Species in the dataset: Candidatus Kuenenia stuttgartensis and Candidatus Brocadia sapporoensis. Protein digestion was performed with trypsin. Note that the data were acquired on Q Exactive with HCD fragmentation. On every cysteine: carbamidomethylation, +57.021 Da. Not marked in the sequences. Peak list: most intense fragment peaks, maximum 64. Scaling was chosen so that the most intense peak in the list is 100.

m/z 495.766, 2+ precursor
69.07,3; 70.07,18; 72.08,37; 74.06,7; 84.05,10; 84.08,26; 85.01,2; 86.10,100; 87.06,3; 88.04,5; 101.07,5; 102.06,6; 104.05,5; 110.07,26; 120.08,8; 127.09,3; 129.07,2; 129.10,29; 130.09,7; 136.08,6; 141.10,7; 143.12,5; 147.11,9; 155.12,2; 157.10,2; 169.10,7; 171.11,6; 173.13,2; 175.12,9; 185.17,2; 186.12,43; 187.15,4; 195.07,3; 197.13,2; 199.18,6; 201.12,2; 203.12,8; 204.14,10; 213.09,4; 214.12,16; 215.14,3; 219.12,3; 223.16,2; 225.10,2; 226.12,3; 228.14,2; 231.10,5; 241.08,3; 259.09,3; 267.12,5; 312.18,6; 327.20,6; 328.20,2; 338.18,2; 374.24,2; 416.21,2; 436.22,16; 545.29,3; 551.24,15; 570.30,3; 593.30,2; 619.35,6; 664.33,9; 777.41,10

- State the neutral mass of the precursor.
  989.517 Da [(m/z − 1.00728) × 2].

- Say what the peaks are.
  175.12 [y1 +R], 436.22 [y4 +SSS], 551.24 [y5 +N(deam)], 664.33 [y6 +I], 777.41 [y7 +L], 214.12 [b2 +NV], 327.20 [b3 +L], 267.12 [y5-18^2+], 87.06 [a1], 186.12 [a2], 72.08 [imm V], 86.10 [imm L/I]

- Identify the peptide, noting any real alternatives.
  NVLIN(deam)SSSR
How sure: very high, 99%
Competing matches: none

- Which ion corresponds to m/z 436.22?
  m/z 436.22 = y4; the last 4 residues (SSSR), charge 1+.

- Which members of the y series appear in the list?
  y1, y4, y5, y6 and y7.

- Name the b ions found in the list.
  b2 and b3.